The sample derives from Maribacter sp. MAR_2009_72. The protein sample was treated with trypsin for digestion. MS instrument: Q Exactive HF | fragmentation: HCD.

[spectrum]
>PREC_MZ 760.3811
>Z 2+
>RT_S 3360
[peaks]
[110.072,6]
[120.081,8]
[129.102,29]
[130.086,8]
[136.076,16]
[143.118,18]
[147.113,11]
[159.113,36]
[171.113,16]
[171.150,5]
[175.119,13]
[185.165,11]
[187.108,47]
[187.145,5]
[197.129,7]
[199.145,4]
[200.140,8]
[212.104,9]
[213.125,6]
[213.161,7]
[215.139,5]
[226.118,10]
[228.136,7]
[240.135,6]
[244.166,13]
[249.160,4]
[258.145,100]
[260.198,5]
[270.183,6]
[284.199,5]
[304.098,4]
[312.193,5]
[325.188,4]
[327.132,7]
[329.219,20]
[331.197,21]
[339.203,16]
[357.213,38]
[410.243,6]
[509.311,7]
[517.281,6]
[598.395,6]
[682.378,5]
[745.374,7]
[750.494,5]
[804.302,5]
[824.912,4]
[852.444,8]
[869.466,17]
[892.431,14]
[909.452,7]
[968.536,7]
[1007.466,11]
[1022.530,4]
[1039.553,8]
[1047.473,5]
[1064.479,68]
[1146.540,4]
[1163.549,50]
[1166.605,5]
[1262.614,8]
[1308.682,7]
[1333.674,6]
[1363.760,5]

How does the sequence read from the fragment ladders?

For precursor m/z 760.3811 and charge 2+: neutral mass 1518.748 Da.

y series read C-terminus first; origin at water plus a proton (19.018):
y1 147.113: +128.095 = K
y2 244.166: +97.053 = P
y3 331.197: +87.031 = S
y4 517.281: +186.084 = W
y 892.431: +375.150 = an unread stretch
y 1007.466: +115.035 = D
y 1064.479: +57.013 = G
y 1163.549: +99.070 = V
y 1262.614: +99.065 = V
Spacing between the final y ion and MH+: 257.14 = possibly E + K, or R + T

b ladder as read from the N-terminus, with a proton (1.007) as the base:
b2 187.108: +186.101 = possibly S + V
b3 258.145: +71.037 = A
b4 357.213: +99.068 = V

Combined: (186.101 Da)AVVGD(375.150 Da)WSPK. These steps give only the mass of each gap.

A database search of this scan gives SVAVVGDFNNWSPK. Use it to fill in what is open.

186.101 = SV (calculated 186.100)
375.150 = FNN (calculated 375.154)
Its calculated mass is 1518.747 Da, and the precursor gives 1518.748.

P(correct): 99%
Peak identities: 120.081 is imm(F), 129.102 is y1-18, 130.086 is y1-17, 143.118 is internal VA-28, 147.113 is y1, 159.113 is a2, 171.113 is internal VA, 171.150 is internal VV-28, 187.108 is b2, 199.145 is internal VV, 240.135 is b3-18, 244.166 is y2, 258.145 is b3, 270.183 is internal VAV, 329.219 is a4, 331.197 is y3, 339.203 is b4-18, 357.213 is b4, 517.281 is y4, 892.431 is y7, 1007.466 is y8, 1064.479 is y9, 1163.549 is y10, 1262.614 is y11